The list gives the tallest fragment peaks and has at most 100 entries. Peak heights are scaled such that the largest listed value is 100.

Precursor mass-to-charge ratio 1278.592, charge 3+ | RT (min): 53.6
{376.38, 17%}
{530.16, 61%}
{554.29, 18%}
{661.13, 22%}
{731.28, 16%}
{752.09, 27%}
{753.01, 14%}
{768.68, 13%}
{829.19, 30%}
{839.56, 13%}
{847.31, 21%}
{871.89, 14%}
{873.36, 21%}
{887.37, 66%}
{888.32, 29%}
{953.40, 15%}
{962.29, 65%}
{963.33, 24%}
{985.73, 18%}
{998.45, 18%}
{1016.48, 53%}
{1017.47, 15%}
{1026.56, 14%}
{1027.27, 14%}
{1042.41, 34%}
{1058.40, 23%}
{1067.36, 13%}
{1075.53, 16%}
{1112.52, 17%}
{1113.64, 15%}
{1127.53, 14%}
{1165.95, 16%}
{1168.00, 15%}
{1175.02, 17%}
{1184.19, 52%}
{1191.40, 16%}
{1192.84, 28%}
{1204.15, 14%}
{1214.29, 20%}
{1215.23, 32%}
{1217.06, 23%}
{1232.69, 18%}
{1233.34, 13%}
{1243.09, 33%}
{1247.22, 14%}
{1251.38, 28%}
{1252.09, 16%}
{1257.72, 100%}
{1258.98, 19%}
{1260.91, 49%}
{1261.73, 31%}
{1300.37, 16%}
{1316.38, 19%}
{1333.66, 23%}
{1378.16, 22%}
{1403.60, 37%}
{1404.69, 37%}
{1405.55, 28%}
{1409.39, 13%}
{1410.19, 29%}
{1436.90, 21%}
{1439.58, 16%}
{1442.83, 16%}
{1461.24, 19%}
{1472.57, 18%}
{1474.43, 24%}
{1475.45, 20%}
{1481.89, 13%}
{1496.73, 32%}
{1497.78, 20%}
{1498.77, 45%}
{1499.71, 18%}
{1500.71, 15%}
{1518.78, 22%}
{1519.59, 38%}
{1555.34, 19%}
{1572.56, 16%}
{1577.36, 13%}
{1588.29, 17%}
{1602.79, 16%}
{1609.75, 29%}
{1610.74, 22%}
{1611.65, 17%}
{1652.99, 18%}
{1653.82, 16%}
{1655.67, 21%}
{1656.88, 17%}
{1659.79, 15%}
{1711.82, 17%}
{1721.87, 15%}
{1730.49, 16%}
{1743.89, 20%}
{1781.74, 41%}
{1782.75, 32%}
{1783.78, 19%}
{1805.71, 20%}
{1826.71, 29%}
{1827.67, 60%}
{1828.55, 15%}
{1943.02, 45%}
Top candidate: (tmt)-NADGFIDLEEYIGDM(ox)YSHDGNTDEPEWVK(tmt)
Reliability: 99%
Modified residues: a TMT 6/10/11-plex tag on the N-terminus, oxidation on M15 and a TMT 6/10/11-plex tag on K29
Molecular formula: C163[13C]8H247N37[15N]2O59S
Calculated monoisotopic mass: 3832.7456 Da
Backbone bonds with an ion: 14 of 28
Source protein: Calumenin (CALU, O43852)
Protein positions: 203-231
Taxon: Homo sapiens
Measured neutral mass: 3832.754 Da
Marked peaks:
530.16 b3
847.31 b6
887.37 y5
888.32 y5 iso1
953.40 y14^2+
962.29 b7
963.33 b7 iso1
998.45 y6-H2O
1016.48 y6
1017.47 y6 iso1
1058.40 b8-NH3
1075.53 b8 or y16-H2O^2+
1232.69 y8
1333.66 b10
1403.60 y10
1404.69 y10 iso1
1409.39 b23^2+
1436.90 y22^2+
1496.73 b11
1497.78 b11 iso1
1518.78 y11
1609.75 b12
1610.74 b12 iso1
1652.99 y26^2+
1655.67 y12
1781.74 b14
1782.75 b14 iso1

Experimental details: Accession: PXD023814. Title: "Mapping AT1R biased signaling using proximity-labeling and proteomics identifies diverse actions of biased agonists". The specimen is from Homo sapiens. Sample details: material: cells (streptavidin-enriched proximity-labeled proteins); genotype: doxycycline-inducible AT1R-APEX overexpression; extract: biotin-streptavidin enrichment; method: TMT multiplexed labeling, Orbitrap. Digestion enzyme: trypsin. Fragmentation used: CID. Expect fragment mass errors of up to 0.5 m/z.